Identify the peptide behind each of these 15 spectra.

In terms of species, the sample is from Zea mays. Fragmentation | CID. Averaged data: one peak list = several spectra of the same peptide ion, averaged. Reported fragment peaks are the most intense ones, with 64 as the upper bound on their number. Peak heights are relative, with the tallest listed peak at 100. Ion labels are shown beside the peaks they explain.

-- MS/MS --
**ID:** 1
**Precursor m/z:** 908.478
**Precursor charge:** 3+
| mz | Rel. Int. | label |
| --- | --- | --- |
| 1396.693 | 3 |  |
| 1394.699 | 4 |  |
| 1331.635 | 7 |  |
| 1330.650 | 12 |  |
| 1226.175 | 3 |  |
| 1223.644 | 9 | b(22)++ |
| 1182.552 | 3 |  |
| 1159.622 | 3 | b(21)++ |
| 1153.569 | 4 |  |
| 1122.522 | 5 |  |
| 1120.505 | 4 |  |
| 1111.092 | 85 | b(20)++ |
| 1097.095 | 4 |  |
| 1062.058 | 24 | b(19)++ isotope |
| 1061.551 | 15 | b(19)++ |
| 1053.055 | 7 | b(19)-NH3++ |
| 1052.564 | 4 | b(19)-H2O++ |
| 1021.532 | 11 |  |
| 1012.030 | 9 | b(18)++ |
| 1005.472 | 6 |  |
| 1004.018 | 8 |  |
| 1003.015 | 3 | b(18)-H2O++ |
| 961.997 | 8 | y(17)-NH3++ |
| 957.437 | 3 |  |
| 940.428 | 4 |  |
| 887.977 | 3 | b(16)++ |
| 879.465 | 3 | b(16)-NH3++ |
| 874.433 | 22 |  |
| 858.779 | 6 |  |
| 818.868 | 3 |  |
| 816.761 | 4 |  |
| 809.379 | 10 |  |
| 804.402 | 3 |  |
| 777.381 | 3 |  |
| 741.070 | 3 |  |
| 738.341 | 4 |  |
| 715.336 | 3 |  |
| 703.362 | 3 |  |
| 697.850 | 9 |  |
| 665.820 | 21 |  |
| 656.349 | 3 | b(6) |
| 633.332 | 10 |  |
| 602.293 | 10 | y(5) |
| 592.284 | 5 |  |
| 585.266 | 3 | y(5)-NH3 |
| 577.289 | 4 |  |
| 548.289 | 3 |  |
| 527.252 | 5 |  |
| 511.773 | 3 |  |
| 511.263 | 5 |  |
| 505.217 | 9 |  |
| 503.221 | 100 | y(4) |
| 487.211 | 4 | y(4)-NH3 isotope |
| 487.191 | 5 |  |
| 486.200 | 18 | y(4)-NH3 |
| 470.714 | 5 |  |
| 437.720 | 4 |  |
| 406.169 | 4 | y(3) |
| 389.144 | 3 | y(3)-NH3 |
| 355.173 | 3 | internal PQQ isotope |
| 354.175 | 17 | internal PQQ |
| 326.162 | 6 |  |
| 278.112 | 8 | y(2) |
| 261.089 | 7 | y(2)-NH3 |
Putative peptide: TVQDLVQSALRPHDLTFTVVPQQM
How sure: 0.90
Other contenders: -
Modifications: none | Residues the ladder does not order: T1-V6, Q7-T16, F17-T18, Q23-M24

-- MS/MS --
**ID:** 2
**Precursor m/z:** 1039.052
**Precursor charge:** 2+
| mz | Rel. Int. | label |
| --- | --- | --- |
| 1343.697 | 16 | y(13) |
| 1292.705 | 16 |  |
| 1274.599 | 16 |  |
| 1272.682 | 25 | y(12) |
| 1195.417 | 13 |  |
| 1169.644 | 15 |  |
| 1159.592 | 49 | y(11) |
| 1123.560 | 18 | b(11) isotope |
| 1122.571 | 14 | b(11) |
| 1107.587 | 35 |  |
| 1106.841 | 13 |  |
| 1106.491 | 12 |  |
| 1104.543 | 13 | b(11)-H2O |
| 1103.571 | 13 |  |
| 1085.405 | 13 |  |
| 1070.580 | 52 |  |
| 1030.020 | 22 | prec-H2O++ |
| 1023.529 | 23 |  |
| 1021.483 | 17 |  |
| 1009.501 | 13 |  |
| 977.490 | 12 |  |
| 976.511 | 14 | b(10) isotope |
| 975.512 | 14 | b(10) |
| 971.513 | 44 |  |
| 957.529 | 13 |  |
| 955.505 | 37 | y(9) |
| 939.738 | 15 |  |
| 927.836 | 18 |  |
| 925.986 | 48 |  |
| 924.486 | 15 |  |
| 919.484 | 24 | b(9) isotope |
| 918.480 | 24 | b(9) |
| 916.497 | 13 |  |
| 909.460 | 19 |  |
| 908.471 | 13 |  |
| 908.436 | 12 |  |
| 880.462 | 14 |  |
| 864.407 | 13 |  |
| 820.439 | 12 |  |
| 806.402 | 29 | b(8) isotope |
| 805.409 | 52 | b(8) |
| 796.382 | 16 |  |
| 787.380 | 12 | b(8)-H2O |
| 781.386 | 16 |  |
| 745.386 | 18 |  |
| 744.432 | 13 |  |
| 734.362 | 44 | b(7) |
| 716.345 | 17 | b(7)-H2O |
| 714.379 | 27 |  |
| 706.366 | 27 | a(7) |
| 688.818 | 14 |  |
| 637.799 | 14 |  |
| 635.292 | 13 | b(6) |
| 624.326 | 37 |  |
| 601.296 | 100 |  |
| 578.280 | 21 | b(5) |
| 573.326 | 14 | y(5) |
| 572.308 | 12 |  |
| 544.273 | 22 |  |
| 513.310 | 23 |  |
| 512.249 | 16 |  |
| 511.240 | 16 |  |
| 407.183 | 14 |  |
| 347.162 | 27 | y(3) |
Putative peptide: YVLDSGVALGFPDGLLIN(deam)GR
How sure: 0.99
Other contenders: -
Modifications: deamidation on N18 | Residues the ladder does not order: Y1-S5, P12-L15, N18-R20

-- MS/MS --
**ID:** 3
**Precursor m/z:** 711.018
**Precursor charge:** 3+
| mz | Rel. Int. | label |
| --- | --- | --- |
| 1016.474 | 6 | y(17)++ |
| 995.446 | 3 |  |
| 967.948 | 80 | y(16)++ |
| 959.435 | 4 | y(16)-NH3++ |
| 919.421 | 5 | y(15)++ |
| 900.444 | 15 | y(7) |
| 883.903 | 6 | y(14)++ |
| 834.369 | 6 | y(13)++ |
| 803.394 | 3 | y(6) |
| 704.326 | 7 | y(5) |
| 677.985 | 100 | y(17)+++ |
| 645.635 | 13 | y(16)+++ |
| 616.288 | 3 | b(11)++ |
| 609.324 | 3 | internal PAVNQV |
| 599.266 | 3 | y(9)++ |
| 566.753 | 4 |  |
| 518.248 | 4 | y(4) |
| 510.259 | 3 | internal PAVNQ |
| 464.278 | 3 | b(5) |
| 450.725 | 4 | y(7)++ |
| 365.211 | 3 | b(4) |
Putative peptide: VPPAVNQVEC(cam)HPVWQQDK
How sure: 0.99
Other contenders: -
Modifications: carbamidomethylation on C10 | Residues the ladder does not order: N6-E9, C10-H11, Q15-K18

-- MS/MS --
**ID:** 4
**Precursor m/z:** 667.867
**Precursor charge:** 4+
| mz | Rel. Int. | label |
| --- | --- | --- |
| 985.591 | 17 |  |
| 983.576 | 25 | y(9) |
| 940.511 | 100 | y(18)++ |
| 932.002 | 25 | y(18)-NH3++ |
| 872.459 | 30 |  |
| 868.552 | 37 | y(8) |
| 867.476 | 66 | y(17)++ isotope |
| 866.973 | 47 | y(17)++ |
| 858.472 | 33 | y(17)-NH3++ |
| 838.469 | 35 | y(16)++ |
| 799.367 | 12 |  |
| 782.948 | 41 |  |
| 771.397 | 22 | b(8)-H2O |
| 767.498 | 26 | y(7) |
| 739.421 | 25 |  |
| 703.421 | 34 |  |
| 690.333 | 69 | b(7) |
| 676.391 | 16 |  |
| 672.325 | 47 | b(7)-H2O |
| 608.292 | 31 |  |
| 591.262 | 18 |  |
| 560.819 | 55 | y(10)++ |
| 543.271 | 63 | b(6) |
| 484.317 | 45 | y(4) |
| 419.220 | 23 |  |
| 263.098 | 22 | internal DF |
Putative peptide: VAGTVDFVFGNSAAVLHDTALVVLPR
How sure: 0.90
Other contenders: -
Modifications: none | Residues the ladder does not order: V1-D6, N11-L16, A20-V22, V23-R26

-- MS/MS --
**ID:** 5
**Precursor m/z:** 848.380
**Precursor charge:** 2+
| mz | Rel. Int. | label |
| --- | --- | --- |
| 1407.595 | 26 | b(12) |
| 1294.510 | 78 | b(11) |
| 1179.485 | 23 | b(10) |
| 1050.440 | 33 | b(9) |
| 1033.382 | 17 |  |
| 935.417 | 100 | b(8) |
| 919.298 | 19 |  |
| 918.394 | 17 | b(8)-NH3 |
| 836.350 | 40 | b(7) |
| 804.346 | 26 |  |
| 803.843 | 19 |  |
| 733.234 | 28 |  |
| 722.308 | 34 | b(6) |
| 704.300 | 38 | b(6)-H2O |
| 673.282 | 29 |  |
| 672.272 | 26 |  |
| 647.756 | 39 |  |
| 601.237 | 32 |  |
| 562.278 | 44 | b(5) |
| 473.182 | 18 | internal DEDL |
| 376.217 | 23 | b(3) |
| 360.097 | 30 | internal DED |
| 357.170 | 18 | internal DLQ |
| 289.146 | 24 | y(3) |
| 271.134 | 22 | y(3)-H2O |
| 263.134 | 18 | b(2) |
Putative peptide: VYLGEC(cam)NVDEDLQAA
How sure: 0.99
Other contenders: -
Modifications: carbamidomethylation on C6 | Residues the ladder does not order: V1-Y2, G4-E5, Q13-A15

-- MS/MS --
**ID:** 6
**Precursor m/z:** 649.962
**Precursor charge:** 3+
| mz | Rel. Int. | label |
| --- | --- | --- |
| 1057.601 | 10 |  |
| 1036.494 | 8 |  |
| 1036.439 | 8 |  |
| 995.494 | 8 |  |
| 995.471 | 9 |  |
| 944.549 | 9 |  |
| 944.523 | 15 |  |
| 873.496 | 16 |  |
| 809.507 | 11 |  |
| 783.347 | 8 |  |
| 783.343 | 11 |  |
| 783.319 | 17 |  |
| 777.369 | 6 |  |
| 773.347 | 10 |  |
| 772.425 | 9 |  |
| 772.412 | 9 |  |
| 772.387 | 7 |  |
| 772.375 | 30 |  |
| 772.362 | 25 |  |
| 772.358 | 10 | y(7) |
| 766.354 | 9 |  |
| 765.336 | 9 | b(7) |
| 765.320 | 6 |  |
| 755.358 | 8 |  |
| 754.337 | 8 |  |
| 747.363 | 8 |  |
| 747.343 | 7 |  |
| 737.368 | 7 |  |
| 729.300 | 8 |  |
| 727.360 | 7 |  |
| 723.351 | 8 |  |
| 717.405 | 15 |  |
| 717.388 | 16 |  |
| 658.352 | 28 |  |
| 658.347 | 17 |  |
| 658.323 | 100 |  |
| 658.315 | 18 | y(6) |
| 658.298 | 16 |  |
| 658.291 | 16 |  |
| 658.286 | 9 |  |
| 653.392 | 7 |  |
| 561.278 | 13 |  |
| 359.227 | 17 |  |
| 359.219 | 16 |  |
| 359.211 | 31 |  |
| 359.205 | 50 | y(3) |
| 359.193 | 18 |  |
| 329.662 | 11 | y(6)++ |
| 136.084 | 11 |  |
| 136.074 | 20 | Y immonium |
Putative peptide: YGLDTSQFTYNPSDPSR
How sure: 0.90
Other contenders: -
Modifications: none | Residues the ladder does not order: Y1-Q7, F8-Y10, P12-D14, P15-R17

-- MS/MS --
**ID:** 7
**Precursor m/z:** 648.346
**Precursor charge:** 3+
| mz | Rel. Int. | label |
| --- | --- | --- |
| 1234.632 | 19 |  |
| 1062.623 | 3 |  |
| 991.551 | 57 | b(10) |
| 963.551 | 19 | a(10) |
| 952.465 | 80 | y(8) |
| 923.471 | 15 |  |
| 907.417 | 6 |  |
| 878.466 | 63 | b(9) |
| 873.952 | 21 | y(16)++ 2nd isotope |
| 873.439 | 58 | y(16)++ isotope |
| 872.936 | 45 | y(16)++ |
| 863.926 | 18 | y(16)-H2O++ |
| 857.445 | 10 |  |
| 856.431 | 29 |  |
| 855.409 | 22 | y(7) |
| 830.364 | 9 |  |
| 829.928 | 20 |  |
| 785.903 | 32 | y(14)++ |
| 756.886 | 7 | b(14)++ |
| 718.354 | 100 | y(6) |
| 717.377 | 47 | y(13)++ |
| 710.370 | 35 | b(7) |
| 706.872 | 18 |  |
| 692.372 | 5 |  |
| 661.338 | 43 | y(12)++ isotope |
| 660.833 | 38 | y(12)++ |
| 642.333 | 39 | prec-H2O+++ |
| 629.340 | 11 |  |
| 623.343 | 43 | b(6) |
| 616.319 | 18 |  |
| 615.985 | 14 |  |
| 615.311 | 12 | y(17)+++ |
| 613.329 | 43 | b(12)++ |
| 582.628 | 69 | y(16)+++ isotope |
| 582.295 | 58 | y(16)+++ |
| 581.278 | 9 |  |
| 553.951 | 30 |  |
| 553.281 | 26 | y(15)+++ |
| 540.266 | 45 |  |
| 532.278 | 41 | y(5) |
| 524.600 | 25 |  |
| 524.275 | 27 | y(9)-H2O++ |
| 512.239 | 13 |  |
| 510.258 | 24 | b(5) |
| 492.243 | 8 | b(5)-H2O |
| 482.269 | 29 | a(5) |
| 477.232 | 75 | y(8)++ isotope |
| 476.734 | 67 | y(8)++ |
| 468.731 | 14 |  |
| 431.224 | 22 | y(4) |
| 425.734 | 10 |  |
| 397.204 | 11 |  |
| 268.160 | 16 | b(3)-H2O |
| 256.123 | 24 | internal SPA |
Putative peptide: VVSSHLSPALPHWTAGQR
How sure: 0.99
Other contenders: -
Modifications: none | Residues the ladder does not order: P8-A9, A15-R18

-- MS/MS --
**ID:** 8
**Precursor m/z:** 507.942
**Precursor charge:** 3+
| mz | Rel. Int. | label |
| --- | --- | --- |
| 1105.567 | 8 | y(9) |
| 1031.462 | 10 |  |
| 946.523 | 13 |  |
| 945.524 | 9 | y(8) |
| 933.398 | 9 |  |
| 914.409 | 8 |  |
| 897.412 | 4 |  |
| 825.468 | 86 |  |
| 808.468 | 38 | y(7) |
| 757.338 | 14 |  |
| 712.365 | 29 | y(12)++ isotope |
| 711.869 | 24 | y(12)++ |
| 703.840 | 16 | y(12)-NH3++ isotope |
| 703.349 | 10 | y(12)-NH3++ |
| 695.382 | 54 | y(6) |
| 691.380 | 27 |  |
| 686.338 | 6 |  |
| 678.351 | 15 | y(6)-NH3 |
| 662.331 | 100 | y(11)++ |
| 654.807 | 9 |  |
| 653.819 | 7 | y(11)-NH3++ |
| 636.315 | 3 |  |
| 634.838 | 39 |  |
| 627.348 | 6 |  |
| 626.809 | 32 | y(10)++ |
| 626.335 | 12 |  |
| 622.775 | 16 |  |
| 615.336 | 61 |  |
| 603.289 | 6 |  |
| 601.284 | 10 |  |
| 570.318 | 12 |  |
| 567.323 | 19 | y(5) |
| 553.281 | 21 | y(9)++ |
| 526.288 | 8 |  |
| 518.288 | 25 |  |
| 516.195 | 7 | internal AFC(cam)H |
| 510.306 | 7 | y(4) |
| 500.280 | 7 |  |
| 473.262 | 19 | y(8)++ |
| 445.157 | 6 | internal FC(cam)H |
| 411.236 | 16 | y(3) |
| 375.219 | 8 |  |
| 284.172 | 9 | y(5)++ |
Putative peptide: VVAFC(cam)HLQGVVHR
How sure: 0.99
Other contenders: -
Modifications: carbamidomethylation on C5 | Residues the ladder does not order: V11-R13

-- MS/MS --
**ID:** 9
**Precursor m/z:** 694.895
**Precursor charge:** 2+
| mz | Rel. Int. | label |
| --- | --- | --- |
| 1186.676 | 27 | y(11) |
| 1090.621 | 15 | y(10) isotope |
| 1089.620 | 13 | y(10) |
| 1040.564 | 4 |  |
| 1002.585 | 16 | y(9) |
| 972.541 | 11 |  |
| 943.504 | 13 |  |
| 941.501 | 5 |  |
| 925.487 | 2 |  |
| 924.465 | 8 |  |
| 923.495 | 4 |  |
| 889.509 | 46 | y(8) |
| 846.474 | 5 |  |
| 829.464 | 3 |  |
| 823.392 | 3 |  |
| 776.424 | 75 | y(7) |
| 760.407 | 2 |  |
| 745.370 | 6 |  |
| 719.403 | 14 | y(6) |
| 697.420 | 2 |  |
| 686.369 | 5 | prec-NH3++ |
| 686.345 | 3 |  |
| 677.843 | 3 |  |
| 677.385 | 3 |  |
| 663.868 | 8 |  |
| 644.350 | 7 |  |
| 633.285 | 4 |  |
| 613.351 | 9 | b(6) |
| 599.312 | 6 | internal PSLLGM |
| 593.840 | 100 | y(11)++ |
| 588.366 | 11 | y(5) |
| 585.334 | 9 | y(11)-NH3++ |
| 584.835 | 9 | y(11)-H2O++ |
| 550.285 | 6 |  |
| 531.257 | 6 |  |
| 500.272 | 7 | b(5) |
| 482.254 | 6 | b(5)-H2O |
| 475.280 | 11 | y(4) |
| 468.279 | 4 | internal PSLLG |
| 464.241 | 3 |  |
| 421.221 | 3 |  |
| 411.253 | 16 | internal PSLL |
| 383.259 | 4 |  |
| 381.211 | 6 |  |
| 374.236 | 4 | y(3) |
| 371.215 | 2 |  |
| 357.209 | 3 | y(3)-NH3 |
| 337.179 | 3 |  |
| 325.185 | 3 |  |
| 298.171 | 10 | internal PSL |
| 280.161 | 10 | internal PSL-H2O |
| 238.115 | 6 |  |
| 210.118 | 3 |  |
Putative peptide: TTPSLLGMLTQVK
How sure: 0.99
Other contenders: -
Modifications: none | Residues the ladder does not order: Q11-K13

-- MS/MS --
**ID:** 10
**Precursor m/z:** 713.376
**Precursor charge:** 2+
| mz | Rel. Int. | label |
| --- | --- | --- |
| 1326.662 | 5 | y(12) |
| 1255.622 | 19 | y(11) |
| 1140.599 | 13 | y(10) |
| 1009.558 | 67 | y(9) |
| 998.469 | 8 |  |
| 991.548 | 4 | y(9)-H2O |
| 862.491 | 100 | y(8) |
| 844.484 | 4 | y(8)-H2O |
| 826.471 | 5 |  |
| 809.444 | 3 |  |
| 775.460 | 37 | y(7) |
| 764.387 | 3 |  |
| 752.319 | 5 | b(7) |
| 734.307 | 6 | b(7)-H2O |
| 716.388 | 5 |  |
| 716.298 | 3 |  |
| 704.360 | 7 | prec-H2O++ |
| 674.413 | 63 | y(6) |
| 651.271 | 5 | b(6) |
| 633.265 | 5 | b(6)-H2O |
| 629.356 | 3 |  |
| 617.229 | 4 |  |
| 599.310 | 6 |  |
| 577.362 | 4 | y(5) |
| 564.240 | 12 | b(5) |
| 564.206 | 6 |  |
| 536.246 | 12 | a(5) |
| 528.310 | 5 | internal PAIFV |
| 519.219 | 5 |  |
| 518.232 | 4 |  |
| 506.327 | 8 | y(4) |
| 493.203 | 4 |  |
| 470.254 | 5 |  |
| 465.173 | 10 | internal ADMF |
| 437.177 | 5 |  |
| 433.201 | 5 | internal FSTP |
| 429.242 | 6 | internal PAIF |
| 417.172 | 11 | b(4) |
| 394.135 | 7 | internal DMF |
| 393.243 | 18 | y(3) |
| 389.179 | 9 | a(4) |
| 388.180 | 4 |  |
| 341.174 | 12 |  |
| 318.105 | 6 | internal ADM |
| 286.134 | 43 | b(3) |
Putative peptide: VADMFSTPAIFVK
How sure: 0.99
Other contenders: -
Modifications: none | Residues the ladder does not order: F11-K13

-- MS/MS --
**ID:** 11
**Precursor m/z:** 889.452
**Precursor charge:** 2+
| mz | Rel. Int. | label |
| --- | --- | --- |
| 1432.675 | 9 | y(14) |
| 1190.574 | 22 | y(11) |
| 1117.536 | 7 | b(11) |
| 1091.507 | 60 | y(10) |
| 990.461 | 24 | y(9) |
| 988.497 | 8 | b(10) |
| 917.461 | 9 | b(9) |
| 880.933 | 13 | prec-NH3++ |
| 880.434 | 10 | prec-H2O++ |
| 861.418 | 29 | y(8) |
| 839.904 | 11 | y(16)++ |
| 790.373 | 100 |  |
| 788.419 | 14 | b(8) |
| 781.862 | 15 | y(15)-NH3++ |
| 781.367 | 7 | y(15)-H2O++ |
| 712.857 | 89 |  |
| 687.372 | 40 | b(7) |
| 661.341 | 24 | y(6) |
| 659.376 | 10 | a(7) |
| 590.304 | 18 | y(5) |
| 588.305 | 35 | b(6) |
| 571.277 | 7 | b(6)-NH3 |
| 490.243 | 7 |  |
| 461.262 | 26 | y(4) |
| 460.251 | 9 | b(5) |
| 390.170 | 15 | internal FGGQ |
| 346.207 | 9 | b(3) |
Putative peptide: VVFGGQVTEAEAESLNK
How sure: 0.99
Other contenders: -
Modifications: none | Residues the ladder does not order: V2-F3, S14-K17

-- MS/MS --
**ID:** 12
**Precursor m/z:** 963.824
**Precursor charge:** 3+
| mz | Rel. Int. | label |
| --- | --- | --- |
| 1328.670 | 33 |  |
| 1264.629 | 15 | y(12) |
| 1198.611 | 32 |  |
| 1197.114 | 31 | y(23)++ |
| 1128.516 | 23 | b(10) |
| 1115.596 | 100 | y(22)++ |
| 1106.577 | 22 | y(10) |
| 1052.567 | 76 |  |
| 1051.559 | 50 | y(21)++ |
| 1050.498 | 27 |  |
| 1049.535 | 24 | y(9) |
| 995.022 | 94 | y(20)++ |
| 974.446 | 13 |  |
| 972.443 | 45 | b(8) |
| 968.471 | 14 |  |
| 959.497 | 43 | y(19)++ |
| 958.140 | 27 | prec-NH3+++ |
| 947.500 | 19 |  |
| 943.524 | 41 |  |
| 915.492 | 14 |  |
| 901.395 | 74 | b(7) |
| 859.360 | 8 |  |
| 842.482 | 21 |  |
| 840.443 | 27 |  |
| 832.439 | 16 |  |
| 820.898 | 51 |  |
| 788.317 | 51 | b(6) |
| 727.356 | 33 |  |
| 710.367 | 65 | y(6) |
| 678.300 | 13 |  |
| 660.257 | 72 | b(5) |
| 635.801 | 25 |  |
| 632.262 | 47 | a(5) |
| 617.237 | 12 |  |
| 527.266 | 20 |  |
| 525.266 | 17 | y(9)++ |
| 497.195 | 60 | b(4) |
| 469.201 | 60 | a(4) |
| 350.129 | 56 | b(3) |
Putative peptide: YADFYQLAGVVAVEVTGGPEIPFHPGR
How sure: 0.90
Other contenders: -
Modifications: none | Residues the ladder does not order: Y1-D3, G9-V10, V11-V15, T16-G17, P19-I21, P22-R27

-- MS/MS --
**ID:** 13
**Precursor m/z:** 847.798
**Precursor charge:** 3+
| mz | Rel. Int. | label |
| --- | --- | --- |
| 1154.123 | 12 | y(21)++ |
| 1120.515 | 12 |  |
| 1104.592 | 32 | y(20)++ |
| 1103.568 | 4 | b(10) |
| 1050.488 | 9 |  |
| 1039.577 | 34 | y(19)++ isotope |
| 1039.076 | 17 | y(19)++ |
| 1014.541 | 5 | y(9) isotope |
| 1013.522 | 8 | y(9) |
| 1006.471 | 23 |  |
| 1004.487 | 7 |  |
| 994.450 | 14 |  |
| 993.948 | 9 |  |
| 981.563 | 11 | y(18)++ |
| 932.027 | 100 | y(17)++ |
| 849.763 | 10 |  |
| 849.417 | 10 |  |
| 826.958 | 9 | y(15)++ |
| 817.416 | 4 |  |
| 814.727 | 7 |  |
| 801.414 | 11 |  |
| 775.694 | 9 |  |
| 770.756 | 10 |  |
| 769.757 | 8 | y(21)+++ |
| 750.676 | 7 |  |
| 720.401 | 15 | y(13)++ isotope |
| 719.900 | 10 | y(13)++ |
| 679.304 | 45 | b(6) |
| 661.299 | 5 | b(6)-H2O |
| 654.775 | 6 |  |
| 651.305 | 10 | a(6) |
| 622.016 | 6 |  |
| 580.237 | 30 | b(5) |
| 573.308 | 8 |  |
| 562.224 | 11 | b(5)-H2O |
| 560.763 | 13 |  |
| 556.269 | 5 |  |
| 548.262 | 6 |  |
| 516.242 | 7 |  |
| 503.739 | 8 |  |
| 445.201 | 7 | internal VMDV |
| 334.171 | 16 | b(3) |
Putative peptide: YAVMDVPITLPSLKPAFDKPNPK
How sure: 0.90
Other contenders: -
Modifications: none | Residues the ladder does not order: Y1-A2, P7-I8, T9-L10, P11-K14, P15-K23

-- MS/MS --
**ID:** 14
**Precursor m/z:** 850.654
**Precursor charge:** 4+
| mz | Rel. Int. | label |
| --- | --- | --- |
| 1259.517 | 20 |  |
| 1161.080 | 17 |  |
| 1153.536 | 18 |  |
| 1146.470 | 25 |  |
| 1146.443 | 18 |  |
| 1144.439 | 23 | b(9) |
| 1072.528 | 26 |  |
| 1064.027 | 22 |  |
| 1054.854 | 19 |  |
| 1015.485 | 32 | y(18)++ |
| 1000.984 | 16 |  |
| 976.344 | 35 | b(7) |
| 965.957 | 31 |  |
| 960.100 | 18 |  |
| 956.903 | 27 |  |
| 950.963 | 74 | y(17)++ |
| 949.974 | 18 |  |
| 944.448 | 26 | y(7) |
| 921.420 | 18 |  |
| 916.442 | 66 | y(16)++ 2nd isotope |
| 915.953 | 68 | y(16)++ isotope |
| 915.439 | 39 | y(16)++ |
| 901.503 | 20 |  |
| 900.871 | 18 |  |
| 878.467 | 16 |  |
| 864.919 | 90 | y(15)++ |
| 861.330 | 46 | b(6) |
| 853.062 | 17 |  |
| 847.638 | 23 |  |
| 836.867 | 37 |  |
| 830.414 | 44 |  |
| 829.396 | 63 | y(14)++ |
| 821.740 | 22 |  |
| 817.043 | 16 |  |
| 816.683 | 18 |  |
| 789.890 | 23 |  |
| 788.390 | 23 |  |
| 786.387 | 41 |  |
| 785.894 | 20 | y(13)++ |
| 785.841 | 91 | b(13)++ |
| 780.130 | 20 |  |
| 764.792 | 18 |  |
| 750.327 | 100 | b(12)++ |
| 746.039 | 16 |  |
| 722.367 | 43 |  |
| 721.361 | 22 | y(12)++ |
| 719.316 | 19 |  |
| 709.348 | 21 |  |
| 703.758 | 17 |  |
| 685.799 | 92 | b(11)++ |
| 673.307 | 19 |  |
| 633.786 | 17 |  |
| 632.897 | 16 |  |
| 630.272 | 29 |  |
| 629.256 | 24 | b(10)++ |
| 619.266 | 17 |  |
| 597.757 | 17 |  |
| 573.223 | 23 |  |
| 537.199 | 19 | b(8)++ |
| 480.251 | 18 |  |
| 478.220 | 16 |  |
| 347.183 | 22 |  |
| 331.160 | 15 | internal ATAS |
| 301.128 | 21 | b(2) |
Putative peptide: YHDWMQDPALLEATASEPLSLSQEFEVHR
How sure: 0.99
Other contenders: -
Modifications: none | Residues the ladder does not order: Y1-H2, D3-Q6, P18-S22, Q23-R29

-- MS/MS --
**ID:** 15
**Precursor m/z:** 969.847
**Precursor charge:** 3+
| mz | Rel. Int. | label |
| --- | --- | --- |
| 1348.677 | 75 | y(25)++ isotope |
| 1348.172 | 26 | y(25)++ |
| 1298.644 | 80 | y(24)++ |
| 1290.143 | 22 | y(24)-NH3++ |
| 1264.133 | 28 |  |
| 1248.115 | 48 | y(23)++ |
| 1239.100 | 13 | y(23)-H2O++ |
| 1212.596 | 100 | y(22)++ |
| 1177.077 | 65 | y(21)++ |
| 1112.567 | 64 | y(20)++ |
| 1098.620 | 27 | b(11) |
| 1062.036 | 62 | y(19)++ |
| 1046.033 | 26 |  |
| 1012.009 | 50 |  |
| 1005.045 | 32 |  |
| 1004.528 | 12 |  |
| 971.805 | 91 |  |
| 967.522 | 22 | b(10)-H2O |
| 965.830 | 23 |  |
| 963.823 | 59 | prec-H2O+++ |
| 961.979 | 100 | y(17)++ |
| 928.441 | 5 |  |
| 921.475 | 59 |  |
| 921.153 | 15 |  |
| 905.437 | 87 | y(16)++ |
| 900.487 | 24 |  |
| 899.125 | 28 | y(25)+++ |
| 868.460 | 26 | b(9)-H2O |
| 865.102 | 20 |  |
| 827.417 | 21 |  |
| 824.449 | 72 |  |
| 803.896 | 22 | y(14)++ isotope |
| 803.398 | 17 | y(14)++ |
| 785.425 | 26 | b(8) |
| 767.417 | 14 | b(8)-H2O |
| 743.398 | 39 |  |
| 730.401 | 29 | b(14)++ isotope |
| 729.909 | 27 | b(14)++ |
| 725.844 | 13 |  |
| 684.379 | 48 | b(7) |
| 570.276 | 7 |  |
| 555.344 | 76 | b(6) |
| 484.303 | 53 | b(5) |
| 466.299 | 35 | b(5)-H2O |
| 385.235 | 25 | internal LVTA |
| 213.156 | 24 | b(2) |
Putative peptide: VLVTAAETTVLGFRPPSYDRPYDLVGA
How sure: 0.90
Other contenders: -
Modifications: none | Residues the ladder does not order: V1-L2, T9-V10, G12-F13, P15-A27